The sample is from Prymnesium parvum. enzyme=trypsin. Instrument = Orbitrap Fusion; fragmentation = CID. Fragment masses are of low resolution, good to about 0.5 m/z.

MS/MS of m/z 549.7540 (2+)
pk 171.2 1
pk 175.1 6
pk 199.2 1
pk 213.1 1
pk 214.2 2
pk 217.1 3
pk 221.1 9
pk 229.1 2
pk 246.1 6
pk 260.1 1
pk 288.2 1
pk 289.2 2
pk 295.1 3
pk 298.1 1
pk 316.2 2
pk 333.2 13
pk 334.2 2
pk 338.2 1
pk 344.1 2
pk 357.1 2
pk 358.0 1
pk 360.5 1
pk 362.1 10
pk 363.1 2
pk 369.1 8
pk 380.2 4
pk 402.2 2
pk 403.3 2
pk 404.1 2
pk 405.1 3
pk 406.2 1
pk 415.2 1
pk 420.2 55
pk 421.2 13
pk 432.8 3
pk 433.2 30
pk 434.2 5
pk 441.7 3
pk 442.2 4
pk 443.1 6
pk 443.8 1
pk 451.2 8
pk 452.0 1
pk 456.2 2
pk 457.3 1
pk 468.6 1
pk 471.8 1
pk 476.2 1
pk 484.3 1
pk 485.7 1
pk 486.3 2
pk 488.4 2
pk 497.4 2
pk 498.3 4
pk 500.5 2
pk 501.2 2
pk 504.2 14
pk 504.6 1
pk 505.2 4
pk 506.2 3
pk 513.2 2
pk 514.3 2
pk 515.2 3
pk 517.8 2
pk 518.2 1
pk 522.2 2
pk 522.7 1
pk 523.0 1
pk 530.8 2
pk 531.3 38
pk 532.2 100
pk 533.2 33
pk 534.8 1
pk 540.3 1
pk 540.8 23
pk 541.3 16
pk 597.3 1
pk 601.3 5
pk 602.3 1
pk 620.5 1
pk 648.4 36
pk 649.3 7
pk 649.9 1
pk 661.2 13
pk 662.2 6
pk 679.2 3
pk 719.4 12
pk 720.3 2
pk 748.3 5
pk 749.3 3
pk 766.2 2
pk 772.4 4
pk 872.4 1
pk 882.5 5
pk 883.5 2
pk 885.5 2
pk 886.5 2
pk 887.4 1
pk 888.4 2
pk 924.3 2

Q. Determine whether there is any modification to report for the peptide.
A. Modifications to report: none.

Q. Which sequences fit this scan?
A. ESYAVESSAR
P(correct): 99%
Not ruled out: none found

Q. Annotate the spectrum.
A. 532.2 (b(5)-H2O or y(5)-NH3), 420.2 (y(4)), 648.4 (y(6)), 433.2 (b(4)-H2O), 540.8 (prec-H2O²⁺), 661.2 (b(6)-H2O), 421.2 (y(4) 13C), 333.2 (y(3)), 719.4 (y(7)), 362.1 (b(3)-H2O), 451.2 (b(4)), 649.3 (y(6) 13C), 662.2 (b(6)-H2O 13C), 175.1 (y(1)), 246.1 (y(2)), 748.3 (b(7)-H2O), 882.5 (y(8)), 434.2 (b(4)-H2O 13C), 380.2 (b(3)), 217.1 (b(2)), 441.7 (y(8)²⁺), 679.2 (b(6)), 883.5 (y(8) 13C), 720.3 (y(7) 13C), 229.1 (y(2)-NH3), 924.3 (b(9)), 522.2 (a(5)), 363.1 (b(3)-H2O 13C)